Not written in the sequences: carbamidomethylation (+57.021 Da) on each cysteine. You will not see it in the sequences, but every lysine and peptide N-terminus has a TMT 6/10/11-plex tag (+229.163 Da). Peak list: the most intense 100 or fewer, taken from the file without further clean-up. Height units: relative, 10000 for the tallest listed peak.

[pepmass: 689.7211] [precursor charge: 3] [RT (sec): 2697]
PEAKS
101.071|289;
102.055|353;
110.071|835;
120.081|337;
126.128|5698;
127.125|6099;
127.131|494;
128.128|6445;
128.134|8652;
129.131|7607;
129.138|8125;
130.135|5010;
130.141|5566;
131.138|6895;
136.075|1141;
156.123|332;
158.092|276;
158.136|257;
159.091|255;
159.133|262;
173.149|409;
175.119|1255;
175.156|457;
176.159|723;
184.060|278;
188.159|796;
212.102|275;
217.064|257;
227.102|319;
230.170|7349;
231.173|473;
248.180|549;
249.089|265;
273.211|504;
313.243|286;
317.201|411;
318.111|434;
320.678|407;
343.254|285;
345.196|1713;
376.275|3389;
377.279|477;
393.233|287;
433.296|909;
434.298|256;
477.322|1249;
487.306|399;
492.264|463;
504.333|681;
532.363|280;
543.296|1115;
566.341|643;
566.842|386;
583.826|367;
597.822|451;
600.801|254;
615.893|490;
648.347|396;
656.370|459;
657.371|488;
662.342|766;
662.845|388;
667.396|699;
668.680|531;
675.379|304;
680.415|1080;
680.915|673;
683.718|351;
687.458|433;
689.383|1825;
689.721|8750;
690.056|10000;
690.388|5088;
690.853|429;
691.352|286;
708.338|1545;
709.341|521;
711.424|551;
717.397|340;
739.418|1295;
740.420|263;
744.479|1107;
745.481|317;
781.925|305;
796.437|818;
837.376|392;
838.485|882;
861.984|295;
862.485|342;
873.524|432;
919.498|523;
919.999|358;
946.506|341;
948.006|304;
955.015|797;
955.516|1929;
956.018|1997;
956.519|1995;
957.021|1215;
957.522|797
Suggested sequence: DFTDEKEGPITK
Certainty: high
Formula: C84[13C]12H154N17[15N]3O29
Matched intensity: 75%
Bond coverage: 9 of 11
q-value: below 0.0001
From protein: AT-rich interactive domain-containing protein 2 (Arid2, E9Q7E2)
Location: 1749-1760
Species: Mus musculus
Measured neutral mass: 2066.141 Da
Residues the ladder does not order: T3-D4, P9-I10
Matched peaks: 376.275 is y1, 477.322 is y2, 687.458 is y4, 744.479 is y5, 873.524 is y6, 615.893 is y7++, 680.415 is y8++, 861.984 is y11++, 345.196 is b1, 492.264 is b2, 708.338 is b4, 837.376 is b5, 597.822 is b6++, 662.342 is b7++, 317.201 is a1, 683.718 is precursor-H2O+++, 689.721 is precursor+++, 102.055 is imm(E), 120.081 is imm(F), 230.170 is intact tag, 126.128 is reporter, 127.125 is reporter, 127.131 is reporter, 128.128 is reporter, 128.134 is reporter, 129.131 is reporter, 129.138 is reporter, 130.135 is reporter, 130.141 is reporter, 131.138 is reporter, 231.173 is intact tag 13C, 377.279 is y1 13C, 662.845 is b7++ 13C, 680.915 is y8++ 13C, 690.056 is precursor+++ 13C, 690.388 is precursor+++ 13C2, 709.341 is b4 13C, 745.481 is y5 13C, 862.485 is y11++ 13C

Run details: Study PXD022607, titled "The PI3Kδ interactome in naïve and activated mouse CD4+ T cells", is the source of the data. In terms of species, the sample is from Mus musculus. Experimental condition: material: CD4+ T cell blasts; extract: streptavidin affinity purification; mixed: p110δ-AviTag vs control pull-down, unstimulated vs TCR-stimulated. The protein sample was treated with trypsin for digestion. Acquired on Q Exactive Plus with HCD.